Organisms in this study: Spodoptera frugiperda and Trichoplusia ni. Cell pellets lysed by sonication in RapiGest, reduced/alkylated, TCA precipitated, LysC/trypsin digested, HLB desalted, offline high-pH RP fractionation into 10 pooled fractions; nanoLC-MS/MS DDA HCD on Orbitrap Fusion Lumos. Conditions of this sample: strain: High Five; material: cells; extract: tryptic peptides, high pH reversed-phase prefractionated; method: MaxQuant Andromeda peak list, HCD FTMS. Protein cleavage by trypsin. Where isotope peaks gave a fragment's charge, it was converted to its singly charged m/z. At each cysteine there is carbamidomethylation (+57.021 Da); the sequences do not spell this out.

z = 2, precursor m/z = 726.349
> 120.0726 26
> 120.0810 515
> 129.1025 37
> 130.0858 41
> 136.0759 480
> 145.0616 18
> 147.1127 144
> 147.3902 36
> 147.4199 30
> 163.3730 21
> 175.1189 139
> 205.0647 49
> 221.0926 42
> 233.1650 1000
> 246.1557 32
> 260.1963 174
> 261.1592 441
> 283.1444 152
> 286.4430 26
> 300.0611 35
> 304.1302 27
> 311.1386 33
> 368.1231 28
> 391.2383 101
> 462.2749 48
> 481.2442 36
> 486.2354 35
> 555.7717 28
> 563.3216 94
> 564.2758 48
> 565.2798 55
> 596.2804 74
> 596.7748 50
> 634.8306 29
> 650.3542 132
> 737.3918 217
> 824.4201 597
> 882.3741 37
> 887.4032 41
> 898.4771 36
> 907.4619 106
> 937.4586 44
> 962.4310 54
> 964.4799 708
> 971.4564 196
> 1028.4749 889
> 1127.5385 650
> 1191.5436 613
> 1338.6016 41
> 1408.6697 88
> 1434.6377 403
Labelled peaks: 147.1127 (y1 +K), 260.1963 (y2 +L), 391.2383 (y3 +M), 462.2749 (y4 +A), 563.3216 (y5 +T), 650.3542 (y6 +S), 737.3918 (y7 +S), 824.4201 (y8 +S), 971.4564 (y9 +M[Oxidation]), 486.2354 (y9 2+), 1028.4749 (y10 +G), 1191.5436 (y11 +Y), 596.2804 (y11 2+), 1338.6016 (y12 +F), 261.1592 (b2 +LF), 481.2442 (b4 +YG), 129.1025 (y1-H2O), 130.0858 (y1-NH3), 907.4619 (y9-CH4SO), 964.4799 (y10-CH4SO), 1127.5385 (y11-CH4SO), 564.2758 (y11-CH4SO 2+), 233.1650 (a2), 205.0647 (int GM[Oxidation]), 221.0926 (int YG), 283.1444 (int FY-CO), 304.1302 (int TAM), 311.1386 (int FY), 120.0810 (F immonium), 136.0759 (Y immonium)
Call: LFYGM[Oxidation]SSSTAMLK
Est. probability: 99%
Mods: oxidation on M5; Chemical formula: C64H102N14O20S2; Calculated monoisotopic mass: 1450.6836 Da; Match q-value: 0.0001; Protein: GMP reductase (LOC113494314, A0A7E5VJD3); Order not fixed by the main ion series: none